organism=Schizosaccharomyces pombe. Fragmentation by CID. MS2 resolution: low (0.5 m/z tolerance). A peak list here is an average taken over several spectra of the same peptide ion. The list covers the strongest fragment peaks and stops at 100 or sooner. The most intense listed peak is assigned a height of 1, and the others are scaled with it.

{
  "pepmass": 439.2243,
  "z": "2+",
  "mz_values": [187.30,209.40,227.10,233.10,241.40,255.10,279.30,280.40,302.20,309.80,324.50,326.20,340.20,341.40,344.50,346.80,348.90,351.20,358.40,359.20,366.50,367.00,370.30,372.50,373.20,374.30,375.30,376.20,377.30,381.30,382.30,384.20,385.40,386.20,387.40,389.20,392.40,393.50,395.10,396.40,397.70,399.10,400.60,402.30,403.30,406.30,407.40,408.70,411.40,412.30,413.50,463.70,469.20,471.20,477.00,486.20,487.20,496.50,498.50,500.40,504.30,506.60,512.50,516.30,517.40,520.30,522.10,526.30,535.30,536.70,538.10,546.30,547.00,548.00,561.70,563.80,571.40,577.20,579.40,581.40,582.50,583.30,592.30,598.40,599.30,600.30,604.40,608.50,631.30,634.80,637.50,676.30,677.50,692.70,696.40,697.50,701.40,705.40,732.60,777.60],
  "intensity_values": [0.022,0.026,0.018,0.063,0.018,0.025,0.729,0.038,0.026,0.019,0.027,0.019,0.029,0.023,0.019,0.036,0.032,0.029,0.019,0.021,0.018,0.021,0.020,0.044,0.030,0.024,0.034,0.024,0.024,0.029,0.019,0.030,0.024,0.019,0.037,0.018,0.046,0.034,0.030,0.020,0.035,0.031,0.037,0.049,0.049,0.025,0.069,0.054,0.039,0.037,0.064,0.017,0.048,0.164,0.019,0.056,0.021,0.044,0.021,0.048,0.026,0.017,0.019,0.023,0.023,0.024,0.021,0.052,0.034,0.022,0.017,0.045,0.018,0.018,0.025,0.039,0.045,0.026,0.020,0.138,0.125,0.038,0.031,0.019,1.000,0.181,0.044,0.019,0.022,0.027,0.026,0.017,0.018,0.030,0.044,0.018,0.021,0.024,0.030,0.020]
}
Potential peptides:
* YDQPNLK (prob. 60%)
* another sequence or form (prob. 40%)
Peaks accounted for: 279.30 b(2), 471.20 y(4), 504.30 b(4), 581.40 y(5)-H2O, 599.30 y(5)